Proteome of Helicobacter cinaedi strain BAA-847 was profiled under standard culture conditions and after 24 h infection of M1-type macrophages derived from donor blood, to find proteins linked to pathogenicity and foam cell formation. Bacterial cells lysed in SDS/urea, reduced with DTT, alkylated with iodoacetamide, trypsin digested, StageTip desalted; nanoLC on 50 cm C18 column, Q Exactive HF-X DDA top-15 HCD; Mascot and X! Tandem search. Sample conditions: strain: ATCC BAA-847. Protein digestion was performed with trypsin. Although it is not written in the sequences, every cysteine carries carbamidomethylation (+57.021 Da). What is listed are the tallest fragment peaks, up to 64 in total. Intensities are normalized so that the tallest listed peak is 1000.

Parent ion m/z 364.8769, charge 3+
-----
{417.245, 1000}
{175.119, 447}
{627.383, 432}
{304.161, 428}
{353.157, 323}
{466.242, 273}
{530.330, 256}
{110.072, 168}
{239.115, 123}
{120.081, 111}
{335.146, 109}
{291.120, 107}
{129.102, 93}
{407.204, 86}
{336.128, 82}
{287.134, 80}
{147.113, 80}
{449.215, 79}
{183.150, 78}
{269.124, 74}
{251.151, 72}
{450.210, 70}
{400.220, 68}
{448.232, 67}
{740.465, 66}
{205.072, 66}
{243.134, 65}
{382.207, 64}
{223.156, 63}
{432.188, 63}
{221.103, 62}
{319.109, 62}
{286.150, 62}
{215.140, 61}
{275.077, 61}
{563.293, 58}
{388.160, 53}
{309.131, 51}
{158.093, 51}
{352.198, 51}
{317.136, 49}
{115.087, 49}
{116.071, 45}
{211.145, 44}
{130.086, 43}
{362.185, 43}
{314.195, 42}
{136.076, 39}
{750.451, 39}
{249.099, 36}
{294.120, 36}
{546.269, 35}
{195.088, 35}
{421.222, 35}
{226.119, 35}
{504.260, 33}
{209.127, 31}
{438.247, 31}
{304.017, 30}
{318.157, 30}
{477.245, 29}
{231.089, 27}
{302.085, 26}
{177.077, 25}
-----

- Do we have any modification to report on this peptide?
  No, nothing to report.

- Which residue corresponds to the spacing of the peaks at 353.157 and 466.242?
  Gap: 113.085 | Match: leucine or isoleucine (L/I) | Residue mass: 113.084

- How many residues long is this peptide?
  It has 9 residues.

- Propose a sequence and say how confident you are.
  #1 NTHIPLLER - confident

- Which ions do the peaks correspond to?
  175.119 is y1 | 304.161 is y2 | 417.245 is y3 | 209.127 is y3(2+) | 530.330 is y4 | 627.383 is y5 | 314.195 is y5(2+) | 740.465 is y6 | 353.157 is b3 | 466.242 is b4 | 563.293 is b5 | 158.093 is y1-NH3 | 286.150 is y2-H2O | 287.134 is y2-NH3 | 400.220 is y3-NH3 | 335.146 is b3-H2O | 336.128 is b3-NH3 | 448.232 is b4-H2O | 449.215 is b4-NH3 | 546.269 is b5-NH3 | 438.247 is a4 | 183.150 is IP-CO internal | 211.145 is IP internal | 215.140 is LE-CO internal | 221.103 is TH-H2O internal | 223.156 is HI-CO internal | 239.115 is TH internal | 243.134 is LE internal | 251.151 is HI internal | 352.198 is THI internal | 110.072 is Imm-H